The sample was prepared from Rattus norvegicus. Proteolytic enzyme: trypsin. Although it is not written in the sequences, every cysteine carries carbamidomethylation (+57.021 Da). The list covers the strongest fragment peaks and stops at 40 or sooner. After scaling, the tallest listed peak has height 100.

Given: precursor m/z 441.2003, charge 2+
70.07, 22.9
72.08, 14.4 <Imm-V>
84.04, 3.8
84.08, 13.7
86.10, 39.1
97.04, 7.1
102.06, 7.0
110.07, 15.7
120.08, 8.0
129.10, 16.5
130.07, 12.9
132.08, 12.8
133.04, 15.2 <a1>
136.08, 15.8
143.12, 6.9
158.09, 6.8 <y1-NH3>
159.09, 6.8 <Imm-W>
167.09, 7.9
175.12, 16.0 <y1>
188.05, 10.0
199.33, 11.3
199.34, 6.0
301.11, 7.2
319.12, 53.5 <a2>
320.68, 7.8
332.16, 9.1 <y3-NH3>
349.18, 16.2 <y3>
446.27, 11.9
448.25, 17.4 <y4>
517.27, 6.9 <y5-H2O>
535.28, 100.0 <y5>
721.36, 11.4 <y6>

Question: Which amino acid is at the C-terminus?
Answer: R, arginine.

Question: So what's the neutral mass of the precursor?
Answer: Result 880.386 Da; calc: (m/z − 1.00728) × 2.

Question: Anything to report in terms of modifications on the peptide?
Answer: No modifications to list.

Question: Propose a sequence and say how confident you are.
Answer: CWSVSSR (confidence 99%)

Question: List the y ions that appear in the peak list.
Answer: y1, y3, y4, y5 and y6.

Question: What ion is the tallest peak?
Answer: The ion at m/z 535.28 is y5, corresponding to the last 5 residues (SVSSR), charge 1+.